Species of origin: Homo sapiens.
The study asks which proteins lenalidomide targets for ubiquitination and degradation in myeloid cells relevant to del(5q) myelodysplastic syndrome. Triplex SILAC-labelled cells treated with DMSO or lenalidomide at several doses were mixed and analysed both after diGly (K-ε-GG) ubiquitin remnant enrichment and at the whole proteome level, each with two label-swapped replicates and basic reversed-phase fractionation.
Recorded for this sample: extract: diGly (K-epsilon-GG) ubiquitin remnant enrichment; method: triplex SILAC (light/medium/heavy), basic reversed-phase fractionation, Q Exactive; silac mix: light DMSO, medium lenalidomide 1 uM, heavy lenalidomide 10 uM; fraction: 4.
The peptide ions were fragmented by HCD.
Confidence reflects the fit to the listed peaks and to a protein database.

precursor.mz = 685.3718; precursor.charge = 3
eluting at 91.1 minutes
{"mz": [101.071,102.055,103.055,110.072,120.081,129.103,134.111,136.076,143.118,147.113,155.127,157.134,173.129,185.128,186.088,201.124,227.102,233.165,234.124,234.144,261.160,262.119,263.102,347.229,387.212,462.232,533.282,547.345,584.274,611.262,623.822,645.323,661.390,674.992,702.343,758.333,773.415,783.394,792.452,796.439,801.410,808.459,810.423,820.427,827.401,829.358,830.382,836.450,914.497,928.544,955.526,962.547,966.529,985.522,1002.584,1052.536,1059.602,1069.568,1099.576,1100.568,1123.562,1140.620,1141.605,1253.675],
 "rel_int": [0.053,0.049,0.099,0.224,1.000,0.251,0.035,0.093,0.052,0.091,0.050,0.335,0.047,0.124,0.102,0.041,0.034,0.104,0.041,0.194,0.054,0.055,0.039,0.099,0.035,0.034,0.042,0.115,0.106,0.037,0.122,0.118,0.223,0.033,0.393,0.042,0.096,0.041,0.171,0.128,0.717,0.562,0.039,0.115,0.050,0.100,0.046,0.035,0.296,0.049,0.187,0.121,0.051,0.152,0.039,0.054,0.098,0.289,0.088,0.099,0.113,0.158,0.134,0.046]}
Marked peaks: y1 at 147.113, y2 at 234.144, y3 at 347.229, y5 at 547.345, y6 at 661.390, y7 at 808.459, y8 at 955.526, y9 at 1069.568, b7 at 645.323, b8 at 702.343, b9 at 801.410, b10 at 914.497, b12 at 1099.576, b13++ at 623.822, y1-H2O at 129.103, y9-NH3 at 1052.536, b3-H2O++ at 120.081, b9-H2O at 783.394, a9 at 773.415, int LA-CO at 157.134, int SL-CO at 173.129, int LA at 185.128, int AN at 186.088, int SL at 201.124, int NF-CO at 234.124, int NF at 262.119, int FNSL at 462.232, E immonium at 102.055
Candidate: KAGATSEGVLANFFNSLLSK
Confidence: 0.99
Modifications: none
Formula: C92H148N24O29
Calculated mass: 2053.0844 Da
Species: Homo sapiens
Precursor neutral mass: 2053.094 Da
Residues whose order the peaks leave open: K1-E7, S16-L17